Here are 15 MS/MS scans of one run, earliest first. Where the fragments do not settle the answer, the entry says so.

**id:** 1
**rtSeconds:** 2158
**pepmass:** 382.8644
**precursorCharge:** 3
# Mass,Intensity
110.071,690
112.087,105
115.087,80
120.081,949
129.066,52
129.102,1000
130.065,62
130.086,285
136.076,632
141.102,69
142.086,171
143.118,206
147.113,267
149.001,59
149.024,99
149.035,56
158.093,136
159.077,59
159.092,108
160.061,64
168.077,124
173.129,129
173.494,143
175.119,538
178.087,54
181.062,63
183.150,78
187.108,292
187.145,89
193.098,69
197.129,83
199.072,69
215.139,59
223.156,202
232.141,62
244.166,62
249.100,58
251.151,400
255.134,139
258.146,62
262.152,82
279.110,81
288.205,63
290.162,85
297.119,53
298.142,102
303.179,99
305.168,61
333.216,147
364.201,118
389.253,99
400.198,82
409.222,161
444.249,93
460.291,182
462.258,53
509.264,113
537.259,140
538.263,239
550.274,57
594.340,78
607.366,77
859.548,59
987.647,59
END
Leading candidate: HLTGEFEK(cm)K
Confidence in the match: moderate
Runners-up: -
Measured neutral mass: 1145.571 Da
Ion assignments: 147.113 -> y1; 333.216 -> y2; 462.258 -> y3; 305.168 -> y4^2+; 251.151 -> b2; 409.222 -> b4; 538.263 -> b5; 129.102 -> y1-H2O; 130.086 -> y1-NH3; 444.249 -> y3-H2O; 223.156 -> a2; 110.071 -> H immonium; 120.081 -> F immonium

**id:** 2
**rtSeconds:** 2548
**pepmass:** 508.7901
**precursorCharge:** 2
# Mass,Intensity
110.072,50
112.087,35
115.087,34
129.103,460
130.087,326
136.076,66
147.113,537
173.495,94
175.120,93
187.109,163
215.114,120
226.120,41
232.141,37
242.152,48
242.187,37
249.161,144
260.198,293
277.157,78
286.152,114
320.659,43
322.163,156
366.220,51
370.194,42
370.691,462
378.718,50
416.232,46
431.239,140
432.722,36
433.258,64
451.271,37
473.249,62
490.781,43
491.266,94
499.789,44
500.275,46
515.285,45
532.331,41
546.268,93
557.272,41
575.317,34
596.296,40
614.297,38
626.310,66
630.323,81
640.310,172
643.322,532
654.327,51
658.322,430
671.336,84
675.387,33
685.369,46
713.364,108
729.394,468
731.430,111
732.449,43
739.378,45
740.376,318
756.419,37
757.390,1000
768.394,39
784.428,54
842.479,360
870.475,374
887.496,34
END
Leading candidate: (fo)-TRPSSTVIK
Confidence in the match: moderate
Runners-up: T(fo)RPSSTVIK (very weak)
The fragments leave the site open.
Protein: Heterochromatin protein 1-binding protein 3 (HP1BP3, Q5SSJ5)
Organism: Homo sapiens
Measured neutral mass: 1015.566 Da
Ion assignments (best match): 147.113 -> y1; 260.198 -> y2; 731.430 -> y7; 366.220 -> y7^2+; 286.152 -> b2; 557.272 -> b5; 658.322 -> b6; 757.390 -> b7; 870.475 -> b8; 129.103 -> y1-H2O; 130.087 -> y1-NH3; 242.187 -> y2-H2O; 640.310 -> b6-H2O; 320.659 -> b6-H2O^2+; 739.378 -> b7-H2O; 370.194 -> b7-H2O^2+; 370.691 -> b7-NH3^2+; 630.323 -> a6; 729.394 -> a7; 842.479 -> a8; 499.789 -> p-H2O^2+; 500.275 -> p-NH3^2+; 112.087 -> R-NH3 immonium

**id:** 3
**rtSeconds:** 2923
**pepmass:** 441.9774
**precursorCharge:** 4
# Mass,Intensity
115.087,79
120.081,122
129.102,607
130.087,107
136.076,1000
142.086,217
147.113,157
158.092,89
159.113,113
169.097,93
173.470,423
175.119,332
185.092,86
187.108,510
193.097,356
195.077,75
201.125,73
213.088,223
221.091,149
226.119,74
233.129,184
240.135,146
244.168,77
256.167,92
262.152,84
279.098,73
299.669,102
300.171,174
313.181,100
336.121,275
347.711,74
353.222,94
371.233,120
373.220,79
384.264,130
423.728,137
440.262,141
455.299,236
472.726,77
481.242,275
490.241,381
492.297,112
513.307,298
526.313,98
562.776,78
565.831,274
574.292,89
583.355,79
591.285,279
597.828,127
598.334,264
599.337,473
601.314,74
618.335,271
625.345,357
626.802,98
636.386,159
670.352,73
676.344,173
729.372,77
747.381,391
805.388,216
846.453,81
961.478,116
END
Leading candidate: K(cm)ALAAAGYDVEKNNSR
Confidence in the match: moderate
Runners-up: -
Measured neutral mass: 1763.880 Da
Ion assignments: 175.119 -> y1; 262.152 -> y2; 490.241 -> y4; 618.335 -> y5; 747.381 -> y6; 846.453 -> y7; 423.728 -> y7^2+; 961.478 -> y8; 481.242 -> y8^2+; 562.776 -> y9^2+; 591.285 -> y10^2+; 626.802 -> y11^2+; 371.233 -> b3; 513.307 -> b5; 574.292 -> b11^2+; 158.092 -> y1-NH3; 601.314 -> y5-NH3; 729.372 -> y6-H2O; 472.726 -> y8-NH3^2+; 240.135 -> b2-H2O; 353.222 -> b3-H2O; 159.113 -> a1; 256.167 -> ALA internal; 336.121 -> GYD internal; 136.076 -> Y immonium

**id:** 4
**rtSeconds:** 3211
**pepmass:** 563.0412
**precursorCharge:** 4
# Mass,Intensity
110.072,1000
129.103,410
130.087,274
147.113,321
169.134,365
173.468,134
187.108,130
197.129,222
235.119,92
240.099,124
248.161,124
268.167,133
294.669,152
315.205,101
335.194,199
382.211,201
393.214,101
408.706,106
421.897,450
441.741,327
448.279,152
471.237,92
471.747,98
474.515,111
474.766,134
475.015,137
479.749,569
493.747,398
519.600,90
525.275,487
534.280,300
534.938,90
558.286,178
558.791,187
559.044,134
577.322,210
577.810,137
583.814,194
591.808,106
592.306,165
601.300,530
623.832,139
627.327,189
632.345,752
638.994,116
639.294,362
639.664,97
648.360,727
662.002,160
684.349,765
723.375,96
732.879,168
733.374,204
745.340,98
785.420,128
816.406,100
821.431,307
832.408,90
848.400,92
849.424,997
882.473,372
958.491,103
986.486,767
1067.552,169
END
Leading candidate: EQD(-h2o)QRPLHPVANPHAEISTK
Confidence in the match: moderate
Runners-up: -
Measured neutral mass: 2248.136 Da
Ion assignments: 147.113 -> y1; 248.161 -> y2; 335.194 -> y3; 448.279 -> y4; 577.322 -> y5; 648.360 -> y6; 785.420 -> y7; 393.214 -> y7^2+; 882.473 -> y8; 441.741 -> y8^2+; 1067.552 -> y10; 534.280 -> y10^2+; 583.814 -> y11^2+; 632.345 -> y12^2+; 421.897 -> y12^3+; 474.515 -> y17^4+; 639.294 -> b5; 849.424 -> b7; 986.486 -> b8; 493.747 -> b8^2+; 591.808 -> b10^2+; 627.327 -> b11^2+; 684.349 -> b12^2+; 732.879 -> b13^2+; 558.286 -> b15^3+; 601.300 -> b16^3+; 638.994 -> b17^3+; 129.103 -> y1-H2O; 130.087 -> y1-NH3; 525.275 -> y10-H2O^2+; 623.832 -> y12-NH3^2+; 240.099 -> b2-H2O; 821.431 -> a7; 958.491 -> a8; 558.791 -> p-NH3^4+; 169.134 -> PV-CO internal; 197.129 -> PV internal; 235.119 -> HP internal; 268.167 -> PVA internal; 382.211 -> PVAN internal; 110.072 -> H immonium; 474.766 -> y17^4+ M+1; 475.015 -> y17^4+ M+2; 559.044 -> p-NH3^4+ M+1; 733.374 -> b13^2+ M+1

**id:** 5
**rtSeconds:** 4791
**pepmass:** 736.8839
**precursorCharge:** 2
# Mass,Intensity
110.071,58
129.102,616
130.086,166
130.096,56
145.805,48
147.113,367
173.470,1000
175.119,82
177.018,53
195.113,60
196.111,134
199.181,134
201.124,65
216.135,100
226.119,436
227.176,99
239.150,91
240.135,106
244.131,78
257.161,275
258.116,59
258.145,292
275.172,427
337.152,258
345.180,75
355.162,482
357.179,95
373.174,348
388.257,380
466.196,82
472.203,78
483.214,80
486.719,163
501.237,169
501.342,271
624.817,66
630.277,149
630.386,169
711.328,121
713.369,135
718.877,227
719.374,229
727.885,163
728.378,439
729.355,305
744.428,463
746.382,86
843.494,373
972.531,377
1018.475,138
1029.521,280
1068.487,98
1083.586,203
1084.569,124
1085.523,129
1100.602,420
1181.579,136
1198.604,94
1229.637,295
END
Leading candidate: (fo)-SKEQEVNELLQK
Confidence in the match: strong
Runners-up: -
Monoisotopic mass: 1471.7518 Da
Precursor error: +1.0 ppm
Protein: Ankycorbin (RAI14, Q9P0K7)
Organism: Homo sapiens
Measured neutral mass: 1471.753 Da
Ion assignments: 147.113 -> y1; 275.172 -> y2; 388.257 -> y3; 501.342 -> y4; 630.386 -> y5; 744.428 -> y6; 843.494 -> y7; 972.531 -> y8; 1100.602 -> y9; 1229.637 -> y10; 244.131 -> b2; 373.174 -> b3; 501.237 -> b4; 630.277 -> b5; 729.355 -> b6; 486.719 -> b8^2+; 1085.523 -> b9; 1198.604 -> b10; 129.102 -> y1-H2O; 130.086 -> y1-NH3; 257.161 -> y2-H2O; 258.145 -> y2-NH3; 1083.586 -> y9-NH3; 226.119 -> b2-H2O; 355.162 -> b3-H2O; 711.328 -> b6-H2O; 1068.487 -> b9-NH3; 1181.579 -> b10-NH3; 216.135 -> a2; 345.180 -> a3; 727.885 -> p-H2O^2+; 728.378 -> p-NH3^2+; 199.181 -> LL-CO internal; 227.176 -> LL internal; 357.179 -> QEV internal; 472.203 -> EVNE internal

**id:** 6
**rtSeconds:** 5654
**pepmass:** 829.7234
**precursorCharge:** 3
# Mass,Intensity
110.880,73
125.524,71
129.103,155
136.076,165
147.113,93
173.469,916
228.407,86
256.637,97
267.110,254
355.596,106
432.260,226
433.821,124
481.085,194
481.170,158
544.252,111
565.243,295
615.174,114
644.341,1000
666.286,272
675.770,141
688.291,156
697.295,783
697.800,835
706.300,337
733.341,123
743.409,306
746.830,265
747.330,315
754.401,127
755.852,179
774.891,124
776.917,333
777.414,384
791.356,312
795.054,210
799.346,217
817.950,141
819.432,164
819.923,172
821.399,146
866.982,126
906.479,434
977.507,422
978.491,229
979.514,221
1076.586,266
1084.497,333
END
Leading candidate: (fo)-THIQDNHDGTYTVAYVPDVTGR
Confidence in the match: very weak
Runners-up: T(fo)HIQDNHDGTYTVAYVPDVTGR (very weak)
The fragments leave the site open.
Measured neutral mass: 2486.148 Da
Ion assignments (best match): 432.260 -> y4; 644.341 -> y6; 743.409 -> y7; 906.479 -> y8; 977.507 -> y9; 1076.586 -> y10; 267.110 -> b2; 706.300 -> b12^2+; 791.356 -> b14^2+; 565.243 -> b10-H2O^2+; 697.295 -> b12-H2O^2+; 697.800 -> b12-NH3^2+; 746.830 -> b13-H2O^2+; 747.330 -> b13-NH3^2+; 136.076 -> Y immonium

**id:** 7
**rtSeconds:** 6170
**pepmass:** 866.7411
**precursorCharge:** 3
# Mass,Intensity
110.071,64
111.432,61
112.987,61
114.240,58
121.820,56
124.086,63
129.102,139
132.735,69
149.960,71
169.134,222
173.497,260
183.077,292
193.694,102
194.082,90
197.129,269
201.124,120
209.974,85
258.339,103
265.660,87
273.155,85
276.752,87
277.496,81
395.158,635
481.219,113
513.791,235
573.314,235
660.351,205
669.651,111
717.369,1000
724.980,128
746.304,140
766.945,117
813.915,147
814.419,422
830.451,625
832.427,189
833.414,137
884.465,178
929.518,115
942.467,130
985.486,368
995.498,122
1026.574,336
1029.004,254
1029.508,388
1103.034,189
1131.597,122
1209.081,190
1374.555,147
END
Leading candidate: (fo)-GPPDFSSDEEREPTPVLGSGAAAAGR
Confidence in the match: weak
Runners-up: -
Measured neutral mass: 2597.201 Da
Ion assignments: 573.314 -> y7; 660.351 -> y8; 717.369 -> y9; 830.451 -> y10; 929.518 -> y11; 1026.574 -> y12; 513.791 -> y12^2+; 884.465 -> y18^2+; 985.486 -> y20^2+; 1029.004 -> y21^2+; 183.077 -> b2; 395.158 -> b4; 1374.555 -> b12; 169.134 -> PV-CO internal; 197.129 -> PV internal; 1029.508 -> y21^2+ M+1

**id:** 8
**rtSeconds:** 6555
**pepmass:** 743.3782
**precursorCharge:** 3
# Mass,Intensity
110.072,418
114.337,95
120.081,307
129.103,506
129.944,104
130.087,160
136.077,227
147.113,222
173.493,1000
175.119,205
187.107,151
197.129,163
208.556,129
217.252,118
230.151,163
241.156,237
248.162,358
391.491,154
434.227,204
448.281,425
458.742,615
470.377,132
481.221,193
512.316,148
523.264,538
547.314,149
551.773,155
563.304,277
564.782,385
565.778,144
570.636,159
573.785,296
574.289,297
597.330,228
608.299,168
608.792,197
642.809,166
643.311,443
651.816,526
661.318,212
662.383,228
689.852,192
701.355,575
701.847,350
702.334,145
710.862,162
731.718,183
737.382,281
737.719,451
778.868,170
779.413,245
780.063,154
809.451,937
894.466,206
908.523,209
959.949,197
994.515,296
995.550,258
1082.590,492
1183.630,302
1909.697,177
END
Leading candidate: (fo)-LVSNHSLHETSSVFVDSLTK
Confidence in the match: strong
Runners-up: -
Monoisotopic mass: 2227.1121 Da
Precursor error: +0.3 ppm
Protein: Filamin-A (FLNA, P21333)
Organism: Homo sapiens
Measured neutral mass: 2227.113 Da
Ion assignments: 147.113 -> y1; 248.162 -> y2; 448.281 -> y4; 563.304 -> y5; 662.383 -> y6; 809.451 -> y7; 908.523 -> y8; 995.550 -> y9; 1082.590 -> y10; 1183.630 -> y11; 994.515 -> y18^2+; 241.156 -> b2; 779.413 -> b7; 458.742 -> b8^2+; 523.264 -> b9^2+; 573.785 -> b10^2+; 129.103 -> y1-H2O; 130.087 -> y1-NH3; 230.151 -> y2-H2O; 564.782 -> b10-H2O^2+; 608.299 -> b11-H2O^2+; 608.792 -> b11-NH3^2+; 651.816 -> b12-H2O^2+; 701.355 -> b13-H2O^2+; 701.847 -> b13-NH3^2+; 737.382 -> p-H2O^3+; 737.719 -> p-NH3^3+; 110.072 -> H immonium; 120.081 -> F immonium; 574.289 -> b10^2+ M+1

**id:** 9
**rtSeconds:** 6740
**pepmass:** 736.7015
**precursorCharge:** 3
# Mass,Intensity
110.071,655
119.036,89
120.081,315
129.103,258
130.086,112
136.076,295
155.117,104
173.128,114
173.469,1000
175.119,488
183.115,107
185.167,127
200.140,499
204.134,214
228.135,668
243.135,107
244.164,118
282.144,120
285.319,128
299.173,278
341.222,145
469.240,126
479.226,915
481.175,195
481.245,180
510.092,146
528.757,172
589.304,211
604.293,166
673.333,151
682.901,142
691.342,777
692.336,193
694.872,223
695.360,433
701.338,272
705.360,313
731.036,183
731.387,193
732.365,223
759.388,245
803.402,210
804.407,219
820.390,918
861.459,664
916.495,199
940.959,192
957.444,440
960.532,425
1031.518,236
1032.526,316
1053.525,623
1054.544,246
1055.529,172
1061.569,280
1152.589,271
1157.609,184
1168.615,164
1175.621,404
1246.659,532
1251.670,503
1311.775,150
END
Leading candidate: (fo)-SVIDLRPEDVVHESGSLGDR
Confidence in the match: very weak
Runners-up: S(fo)VIDLRPEDVVHESGSLGDR (very weak)
The fragments leave the site open.
Measured neutral mass: 2207.083 Da
Ion assignments (best match): 175.119 -> y1; 604.293 -> y6; 691.342 -> y7; 820.390 -> y8; 957.444 -> y9; 479.226 -> y9^2+; 528.757 -> y10^2+; 940.959 -> y17^2+; 1053.525 -> b9; 1152.589 -> b10; 1251.670 -> b11; 694.872 -> b12^2+; 759.388 -> b13^2+; 673.333 -> y7-H2O; 695.360 -> b6-NH3; 731.036 -> p-NH3^3+; 110.071 -> H immonium

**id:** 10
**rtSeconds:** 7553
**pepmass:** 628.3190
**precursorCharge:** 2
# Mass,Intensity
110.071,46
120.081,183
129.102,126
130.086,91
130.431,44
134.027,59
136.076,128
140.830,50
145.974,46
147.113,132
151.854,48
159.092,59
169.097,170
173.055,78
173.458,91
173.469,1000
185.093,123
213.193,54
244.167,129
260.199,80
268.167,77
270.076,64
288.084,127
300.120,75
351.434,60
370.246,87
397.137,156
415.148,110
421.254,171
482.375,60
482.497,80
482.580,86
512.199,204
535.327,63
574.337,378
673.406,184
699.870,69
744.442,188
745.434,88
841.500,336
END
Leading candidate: (fo)-VGDDPAVWQLK
Confidence in the match: strong
Runners-up: -
Monoisotopic mass: 1254.6245 Da
Precursor error: -0.8 ppm
Protein: Talin-1 (TLN1, Q9Y490)
Organism: Homo sapiens
Measured neutral mass: 1254.623 Da
Ion assignments: 147.113 -> y1; 260.199 -> y2; 574.337 -> y4; 673.406 -> y5; 744.442 -> y6; 841.500 -> y7; 421.254 -> y7^2+; 185.093 -> b2; 300.120 -> b3; 415.148 -> b4; 512.199 -> b5; 129.102 -> y1-H2O; 130.086 -> y1-NH3; 370.246 -> y3-H2O; 397.137 -> b4-H2O; 169.097 -> PA internal; 173.055 -> GD internal; 268.167 -> PAV internal; 288.084 -> GDD internal; 159.092 -> W immonium

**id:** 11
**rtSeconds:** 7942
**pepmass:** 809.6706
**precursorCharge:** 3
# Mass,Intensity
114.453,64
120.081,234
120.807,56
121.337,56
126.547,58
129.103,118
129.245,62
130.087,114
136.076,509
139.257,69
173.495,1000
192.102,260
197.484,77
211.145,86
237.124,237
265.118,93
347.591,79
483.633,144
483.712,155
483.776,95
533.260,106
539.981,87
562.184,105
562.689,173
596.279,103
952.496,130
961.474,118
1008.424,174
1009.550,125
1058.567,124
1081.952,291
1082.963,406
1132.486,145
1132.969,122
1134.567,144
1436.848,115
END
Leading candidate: YTFNEDEGELPEWFVQEEK plus a calcium ion in place of two protons (+37.947 Da), site not determined
Confidence in the match: weak
Runners-up: -
Measured neutral mass: 2425.990 Da
Ion assignments: 533.260 -> y4; 596.279 -> y9^2+; 1008.424 -> y16^2+; 1081.952 -> y17^2+; 1132.486 -> y18^2+; 265.118 -> b2; 129.103 -> y1-H2O; 130.087 -> y1-NH3; 237.124 -> a2; 120.081 -> F immonium; 136.076 -> Y immonium

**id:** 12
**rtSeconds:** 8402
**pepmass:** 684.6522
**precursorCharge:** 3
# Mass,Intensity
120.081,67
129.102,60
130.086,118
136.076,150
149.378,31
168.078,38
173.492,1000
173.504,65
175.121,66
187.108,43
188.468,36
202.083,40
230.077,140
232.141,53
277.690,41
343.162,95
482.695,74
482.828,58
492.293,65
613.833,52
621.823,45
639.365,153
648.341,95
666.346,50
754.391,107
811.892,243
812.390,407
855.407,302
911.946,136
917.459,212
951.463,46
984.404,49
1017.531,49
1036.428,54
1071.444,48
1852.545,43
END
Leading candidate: no peptide assigned
Measured neutral mass: 2050.935 Da

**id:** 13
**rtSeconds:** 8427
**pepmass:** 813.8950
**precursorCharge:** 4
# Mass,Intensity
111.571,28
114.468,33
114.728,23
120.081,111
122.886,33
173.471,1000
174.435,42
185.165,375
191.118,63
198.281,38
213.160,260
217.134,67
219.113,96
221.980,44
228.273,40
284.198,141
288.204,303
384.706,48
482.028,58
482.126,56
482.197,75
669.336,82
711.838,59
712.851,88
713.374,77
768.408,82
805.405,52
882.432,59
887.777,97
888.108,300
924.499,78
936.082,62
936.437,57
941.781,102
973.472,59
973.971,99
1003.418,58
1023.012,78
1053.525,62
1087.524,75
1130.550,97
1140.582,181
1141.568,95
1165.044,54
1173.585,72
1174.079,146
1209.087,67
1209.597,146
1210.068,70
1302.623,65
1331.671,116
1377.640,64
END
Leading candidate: LVAFC(cm)PFASSQVALENANAVSEGVVHEDLR + a sodium ion in place of a proton (+21.982 Da) (site open)
Confidence in the match: weak
Runners-up: -
Measured neutral mass: 3251.551 Da
Ion assignments: 288.204 -> y2; 669.336 -> y5; 768.408 -> y6; 384.706 -> y6^2+; 924.499 -> y8; 1053.525 -> y9; 1140.582 -> y10; 712.851 -> y13^2+; 805.405 -> y15^2+; 1173.585 -> y22^2+; 1209.087 -> y23^2+; 887.777 -> y25^3+; 213.160 -> b2; 284.198 -> b3; 1165.044 -> y22-NH3^2+; 185.165 -> a2; 120.081 -> F immonium; 888.108 -> y25^3+ M+1; 1174.079 -> y22^2+ M+1; 1209.597 -> y23^2+ M+1

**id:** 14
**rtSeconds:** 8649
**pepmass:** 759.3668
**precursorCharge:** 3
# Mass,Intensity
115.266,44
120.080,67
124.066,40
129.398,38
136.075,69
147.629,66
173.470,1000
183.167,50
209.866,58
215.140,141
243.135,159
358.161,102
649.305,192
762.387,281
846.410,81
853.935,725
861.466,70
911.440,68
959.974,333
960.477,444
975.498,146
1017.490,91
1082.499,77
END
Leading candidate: LEDPDPGVQSAAVNVIC(cm)ELAR plus a sodium ion in place of a proton (+21.982 Da), site not determined
Confidence in the match: weak
Runners-up: -
Measured neutral mass: 2275.079 Da
Ion assignments: 649.305 -> y5; 762.387 -> y6; 861.466 -> y7; 975.498 -> y8; 911.440 -> y17^2+; 959.974 -> y18^2+; 1017.490 -> y19^2+; 243.135 -> b2; 358.161 -> b3; 215.140 -> a2; 960.477 -> y18^2+ M+1

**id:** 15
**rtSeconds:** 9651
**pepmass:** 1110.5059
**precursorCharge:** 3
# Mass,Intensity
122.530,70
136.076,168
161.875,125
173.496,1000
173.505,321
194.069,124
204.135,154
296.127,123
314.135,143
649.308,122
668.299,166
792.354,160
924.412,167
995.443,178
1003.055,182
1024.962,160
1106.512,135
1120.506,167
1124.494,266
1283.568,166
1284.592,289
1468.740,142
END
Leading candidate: K(cm)SDLFQDDLYPDTAGPEAALEAEEWFEGK
Confidence in the match: very weak
Runners-up: -
Measured neutral mass: 3328.496 Da
Ion assignments: 204.135 -> y2; 924.412 -> y7; 995.443 -> y8; 1124.494 -> y9; 649.308 -> b5; 1120.506 -> b9; 1283.568 -> b10; 314.135 -> PDT internal; 136.076 -> Y immonium

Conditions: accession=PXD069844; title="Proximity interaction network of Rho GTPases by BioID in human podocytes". Organism(s): Homo sapiens. Experimental condition: material: immortalized podocytes, streptavidin pulldown; treatment: BioID bait Cdc42; genotype: wild type. Digested with trypsin. Tandem mass spectra were obtained on Orbitrap Fusion.